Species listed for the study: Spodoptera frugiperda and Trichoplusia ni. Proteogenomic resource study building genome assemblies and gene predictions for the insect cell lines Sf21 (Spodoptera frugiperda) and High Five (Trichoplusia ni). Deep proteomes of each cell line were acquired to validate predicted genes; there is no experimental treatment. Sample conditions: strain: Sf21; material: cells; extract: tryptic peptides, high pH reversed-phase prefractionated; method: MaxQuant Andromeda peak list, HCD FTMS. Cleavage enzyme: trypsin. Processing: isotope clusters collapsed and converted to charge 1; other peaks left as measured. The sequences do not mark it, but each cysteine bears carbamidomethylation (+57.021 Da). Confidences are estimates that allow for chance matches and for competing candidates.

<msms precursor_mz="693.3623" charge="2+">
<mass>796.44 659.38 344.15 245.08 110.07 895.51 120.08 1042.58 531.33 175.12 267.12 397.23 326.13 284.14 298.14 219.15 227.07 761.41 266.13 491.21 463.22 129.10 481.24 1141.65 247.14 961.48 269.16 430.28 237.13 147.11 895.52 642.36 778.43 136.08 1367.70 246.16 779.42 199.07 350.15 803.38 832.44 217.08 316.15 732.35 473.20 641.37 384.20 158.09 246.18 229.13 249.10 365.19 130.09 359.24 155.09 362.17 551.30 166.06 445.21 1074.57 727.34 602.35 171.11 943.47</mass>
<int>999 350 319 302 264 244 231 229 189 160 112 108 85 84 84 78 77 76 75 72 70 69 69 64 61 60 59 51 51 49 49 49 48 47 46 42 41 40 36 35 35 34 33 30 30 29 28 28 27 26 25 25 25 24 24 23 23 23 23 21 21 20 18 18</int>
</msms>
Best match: EDVFVHQTAIAR (confidence 99%)
Modified residues: none
Elemental formula: C61H96N18O19
Theoretical neutral mass: 1384.7099 Da
Precursor mass error: +0.1 ppm
Matched intensity: 76%
Backbone bonds with an ion: 10 of 11
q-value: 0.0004
Order not fixed by the main ion series: E1-D2
Identified fragments:
* 110.07 = immonium H
* 120.08 = immonium F
* 158.09 = y1-NH3
* 175.12 = y1
* 217.08 = a2
* 219.15 = internal VF-CO
* 227.07 = b2-H2O
* 229.13 = y2-NH3
* 237.13 = internal VH
* 245.08 = b2
* 246.16 = y2
* 247.14 = internal VF
* 266.13 = internal HQ
* 316.15 = a3
* 326.13 = b3-H2O
* 344.15 = b3
* 359.24 = y3
* 362.17 = internal DVF
* 365.19 = internal VHQ
* 384.20 = internal FVH
* 430.28 = y4
* 473.20 = b4-H2O
* 491.21 = b4
* 531.33 = y5
* 641.37 = y6-H2O
* 642.36 = y6-NH3
* 659.38 = y6
* 727.34 = b6
* 778.43 = y7-H2O
* 779.42 = y7-NH3
* 796.44 = y7
* 895.51 = y8
* 1042.58 = y9
* 1141.65 = y10